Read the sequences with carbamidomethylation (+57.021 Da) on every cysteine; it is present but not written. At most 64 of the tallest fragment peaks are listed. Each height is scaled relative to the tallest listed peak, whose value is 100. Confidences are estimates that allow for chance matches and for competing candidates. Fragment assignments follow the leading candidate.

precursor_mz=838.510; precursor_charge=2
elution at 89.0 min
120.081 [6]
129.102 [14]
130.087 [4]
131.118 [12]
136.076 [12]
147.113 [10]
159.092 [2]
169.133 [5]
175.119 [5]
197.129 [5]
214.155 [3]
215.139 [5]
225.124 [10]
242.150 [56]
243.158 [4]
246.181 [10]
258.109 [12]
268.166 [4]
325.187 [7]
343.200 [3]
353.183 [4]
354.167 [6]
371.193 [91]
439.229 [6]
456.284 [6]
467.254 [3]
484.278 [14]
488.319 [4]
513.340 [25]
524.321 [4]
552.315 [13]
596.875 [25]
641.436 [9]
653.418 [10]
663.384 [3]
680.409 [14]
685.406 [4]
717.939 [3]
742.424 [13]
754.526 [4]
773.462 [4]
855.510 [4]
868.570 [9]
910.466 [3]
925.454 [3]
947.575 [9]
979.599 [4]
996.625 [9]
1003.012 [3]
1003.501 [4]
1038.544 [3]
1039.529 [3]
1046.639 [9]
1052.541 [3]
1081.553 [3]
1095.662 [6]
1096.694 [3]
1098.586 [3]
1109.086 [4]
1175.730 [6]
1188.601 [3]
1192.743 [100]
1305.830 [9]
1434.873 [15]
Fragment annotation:
mz,ion
147.11,y1 +K
246.18,y2 +V
513.34,y5 +PAV
641.44,y6 +K
754.53,y7 +L
868.57,y8 +N
996.63,y9 +Q
1192.74,y11 +PV
596.88,y11(2+)
1305.83,y12 +L
653.42,y12(2+)
1434.87,y13 +E
717.94,y13(2+)
242.15,b2 +IQ
371.19,b3 +E
484.28,b4 +L
129.10,y1-H2O
130.09,y1-NH3
979.60,y9-NH3
773.46,y14-NH3(2+)
225.12,b2-NH3
353.18,b3-H2O
354.17,b3-NH3
467.25,b4-NH3
214.16,a2
343.20,a3
456.28,a4
169.13,internal-PV-CO
197.13,internal-PV
258.11,internal-QE
268.17,internal-PAV
325.19,internal-PVQ
439.23,internal-PVQN
552.32,internal-PVQNL
680.41,internal-PVQNLK
Match: IQELPVQNLKPAVVK [confident, 99%]
Modifications: none
Elemental formula: C77H134N20O21
Bond coverage: 10 of 14

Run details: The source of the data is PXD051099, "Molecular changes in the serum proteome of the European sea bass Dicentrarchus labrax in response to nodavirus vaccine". The biological material was derived from Dicentrarchus labrax. Recorded for this sample: material: blood serum. Protein cleavage by trypsin. Run on Orbitrap Exploris 480.